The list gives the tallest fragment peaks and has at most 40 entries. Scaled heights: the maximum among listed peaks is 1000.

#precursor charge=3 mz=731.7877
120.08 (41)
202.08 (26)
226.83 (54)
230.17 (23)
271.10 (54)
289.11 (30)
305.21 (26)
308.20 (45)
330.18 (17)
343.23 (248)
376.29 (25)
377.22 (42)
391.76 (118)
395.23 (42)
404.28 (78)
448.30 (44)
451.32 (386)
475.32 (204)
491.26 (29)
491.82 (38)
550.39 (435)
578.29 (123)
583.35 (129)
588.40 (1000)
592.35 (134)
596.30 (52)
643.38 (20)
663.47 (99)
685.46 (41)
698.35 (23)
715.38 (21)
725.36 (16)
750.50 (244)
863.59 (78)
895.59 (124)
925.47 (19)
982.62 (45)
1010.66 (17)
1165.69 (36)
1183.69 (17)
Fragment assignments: imm. F = 120.08, int. SN = 202.08, int. SNS-H2O = 271.10, int. SNS = 289.11, intact tag = 305.21, int. LPP = 308.20, a1 = 376.29, int. PPLS = 395.23, b1 = 404.28, y1 = 451.32, b2 = 475.32, y2 = 550.39, b3 = 588.40, int. PPLSNS = 596.30, y3 = 663.47, b4 = 685.46, y4 = 750.50, y5 = 863.59, b6 = 895.59, b7 = 982.62, y6 = 1010.66, b9-H2O = 1165.69, b9 = 1183.69
ID: [TMTpro]-VALPPLSNSFISLVK[TMTpro]
Certainty: confident, 99%
Next best: none in contention
Matched intensity: 74% | Stretches of unproven order: P5-L6, N8-S9

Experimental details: Proteolysis was carried out with trypsin. Acquisition was done on Orbitrap Fusion Lumos.